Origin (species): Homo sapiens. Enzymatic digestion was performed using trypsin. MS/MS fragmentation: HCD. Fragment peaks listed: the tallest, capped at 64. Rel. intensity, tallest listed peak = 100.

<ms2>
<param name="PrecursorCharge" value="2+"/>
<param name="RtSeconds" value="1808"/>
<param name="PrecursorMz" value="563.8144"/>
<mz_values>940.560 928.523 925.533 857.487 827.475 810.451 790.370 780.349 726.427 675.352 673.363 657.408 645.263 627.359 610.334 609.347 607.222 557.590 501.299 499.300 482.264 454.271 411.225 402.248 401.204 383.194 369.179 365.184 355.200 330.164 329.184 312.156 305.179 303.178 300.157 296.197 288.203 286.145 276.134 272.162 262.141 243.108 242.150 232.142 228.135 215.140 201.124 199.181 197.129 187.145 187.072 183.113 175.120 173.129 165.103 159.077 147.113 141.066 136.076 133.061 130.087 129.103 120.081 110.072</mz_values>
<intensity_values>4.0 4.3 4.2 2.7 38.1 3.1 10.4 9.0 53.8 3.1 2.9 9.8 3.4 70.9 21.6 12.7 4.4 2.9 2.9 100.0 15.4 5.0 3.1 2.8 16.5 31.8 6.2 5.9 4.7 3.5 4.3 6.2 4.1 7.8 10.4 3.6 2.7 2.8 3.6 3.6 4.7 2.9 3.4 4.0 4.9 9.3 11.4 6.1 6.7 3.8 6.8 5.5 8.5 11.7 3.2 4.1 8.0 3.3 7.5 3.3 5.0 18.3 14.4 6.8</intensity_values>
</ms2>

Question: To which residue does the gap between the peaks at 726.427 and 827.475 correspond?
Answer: It works out to 101.048, which fits threonine (T) (residue mass 101.048).

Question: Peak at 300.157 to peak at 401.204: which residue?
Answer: The gap is 101.047, which matches threonine (T), residue mass 101.048.

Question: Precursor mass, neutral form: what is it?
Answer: The m/z less the proton mass (1.00728), all multiplied by 2, is 1125.614 Da.

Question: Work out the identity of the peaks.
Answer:
175.120 → y1+ +R
232.142 → y2+ +G
303.178 → y3+ +A
402.248 → y4+ +V
499.300 → y5+ +P
627.359 → y6+ +Q
726.427 → y7+ +V
827.475 → y8+ +T
940.560 → y9+ +L
187.072 → b2+ +AD
300.157 → b3+ +L
401.204 → b4+ +T
610.334 → y6-NH3+
810.451 → y8-NH3+
383.194 → b4-H2O+
482.264 → b5-H2O+
159.077 → a2+
272.162 → a3+
173.129 → int. TV-CO
183.113 → int. TV-H2O
187.145 → int. LT-CO
197.129 → int. PV
201.124 → int. TV
215.140 → int. LT
228.135 → int. VQ
312.156 → int. DLT-H2O
329.184 → int. TVQ
330.164 → int. DLT

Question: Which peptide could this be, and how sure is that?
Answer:
1) ADLTVQPVAGR, probability 99%

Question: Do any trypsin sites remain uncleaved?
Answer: Missed cleavages: none.

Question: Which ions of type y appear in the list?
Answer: y1, y2, y3, y4, y5, y6, y7, y8 and y9.